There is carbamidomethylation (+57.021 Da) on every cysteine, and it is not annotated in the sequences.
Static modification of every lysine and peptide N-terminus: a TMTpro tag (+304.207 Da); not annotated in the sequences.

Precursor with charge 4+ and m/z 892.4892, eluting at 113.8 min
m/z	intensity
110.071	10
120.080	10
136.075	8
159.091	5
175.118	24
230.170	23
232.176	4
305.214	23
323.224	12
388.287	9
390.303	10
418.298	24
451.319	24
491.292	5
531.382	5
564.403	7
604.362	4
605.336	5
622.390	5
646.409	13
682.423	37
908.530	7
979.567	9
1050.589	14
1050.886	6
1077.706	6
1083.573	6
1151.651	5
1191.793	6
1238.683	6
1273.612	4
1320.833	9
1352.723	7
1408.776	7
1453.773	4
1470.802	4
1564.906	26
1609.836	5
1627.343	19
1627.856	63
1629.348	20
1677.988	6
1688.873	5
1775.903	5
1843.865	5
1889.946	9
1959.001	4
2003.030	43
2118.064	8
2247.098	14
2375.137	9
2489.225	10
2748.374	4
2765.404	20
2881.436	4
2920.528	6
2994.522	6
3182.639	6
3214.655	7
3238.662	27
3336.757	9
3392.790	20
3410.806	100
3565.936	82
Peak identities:
175.118: y1
305.214: intact tag
390.303: a1
418.298: b1
531.382: b2
646.409: b3
682.423: y6
908.530: y8-17
979.567: y9-17
1151.651: y11-17
1191.793: b5
1238.683: y12-17
1320.833: b6
1352.723: y13-17
1453.773: y14-17
1470.802: y14
1564.906: b8
1677.988: b9
1688.873: y16
1775.903: y17
1889.946: y18
2003.030: y19
2118.064: y20
2247.098: y21
2489.225: y23
3392.790: b26
Likeliest peptide: IIDKLEEDINSSMTNSTAASRPPVTLR (0.99)
Modifications: only the fixed ones
Calculated monoisotopic mass: 3565.9271 Da
Precursor error: +0.2 ppm
Share of listed intensity explained: 37%
Bond coverage: 14 of 26
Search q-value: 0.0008
Neutral mass: 3565.928 Da
Termini: one end was not made by the enzyme
Order taken from the database: S12-M13, T14-R21, P22-L26

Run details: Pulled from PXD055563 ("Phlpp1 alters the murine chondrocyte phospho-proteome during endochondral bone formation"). In terms of species, the sample is from Mus musculus. Cell lysis in SDS/TEAB, S-trap trypsin digestion, TMTpro labelling, basic pH fractionation into 12 concatenated fractions; part analysed as total proteome, rest Fe-NTA phosphopeptide enriched; nanoLC C18 120 min gradient, Orbitrap Eclipse DDA. Sample conditions: material: chondrocytes; extract: total protein (unenriched); fraction: 09. The protease here was trypsin.